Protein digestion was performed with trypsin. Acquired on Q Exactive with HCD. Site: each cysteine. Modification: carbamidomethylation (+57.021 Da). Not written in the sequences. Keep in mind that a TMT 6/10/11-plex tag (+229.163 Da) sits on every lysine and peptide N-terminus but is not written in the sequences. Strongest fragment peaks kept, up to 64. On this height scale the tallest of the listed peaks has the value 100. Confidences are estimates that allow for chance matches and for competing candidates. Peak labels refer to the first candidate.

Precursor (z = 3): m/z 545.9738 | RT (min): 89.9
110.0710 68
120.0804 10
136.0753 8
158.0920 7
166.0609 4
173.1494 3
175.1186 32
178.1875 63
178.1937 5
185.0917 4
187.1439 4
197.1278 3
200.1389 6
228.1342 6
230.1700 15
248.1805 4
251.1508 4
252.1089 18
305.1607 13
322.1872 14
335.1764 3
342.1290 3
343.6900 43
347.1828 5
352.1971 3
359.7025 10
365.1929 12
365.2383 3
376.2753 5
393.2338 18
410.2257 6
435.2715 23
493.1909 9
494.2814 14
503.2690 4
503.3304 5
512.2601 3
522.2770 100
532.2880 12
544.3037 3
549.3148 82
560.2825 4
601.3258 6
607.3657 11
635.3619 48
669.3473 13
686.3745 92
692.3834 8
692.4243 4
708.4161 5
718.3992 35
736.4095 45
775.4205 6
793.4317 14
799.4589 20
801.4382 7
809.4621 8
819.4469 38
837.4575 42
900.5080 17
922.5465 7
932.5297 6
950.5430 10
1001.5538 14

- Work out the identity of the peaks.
  y1+ +R (175.1186), y2+ +F (322.1872), y3+ +L (435.2715), y4+ +N (549.3148), y5+ +H (686.3745), y5++ (343.6900), y6+ +I (799.4589), y7+ +T (900.5080), y8+ +T (1001.5538), b1+ +Y (393.2338), b2+ +E (522.2770), b3+ +I (635.3619), b4+ +T (736.4095), b5+ +T (837.4575), b6+ +I (950.5430), b7++ +H (544.3037), b8++ +N (601.3258), y1-NH3+ (158.0920), y2-NH3+ (305.1607), y4-NH3+ (532.2880), y5-NH3+ (669.3473), y5-NH3++ (335.1764), b4-H2O+ (718.3992), b5-H2O+ (819.4469), b6-H2O+ (932.5297), a1+ (365.2383), a2+ (494.2814), a3+ (607.3657), a4+ (708.4161), a5+ (809.4621), a6+ (922.5465), int. NL-CO (200.1389), int. NL (228.1342), int. IH (251.1508), int. HN (252.1089), int. TIH (352.1971), int. IHN (365.1929), int. HNLF (512.2601), H immonium (110.0710), F immonium (120.0804), Y immonium (136.0753), tag ion (230.1700)

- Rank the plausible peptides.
  YEITTIHNLFR
Assignment confidence: very strong, 99%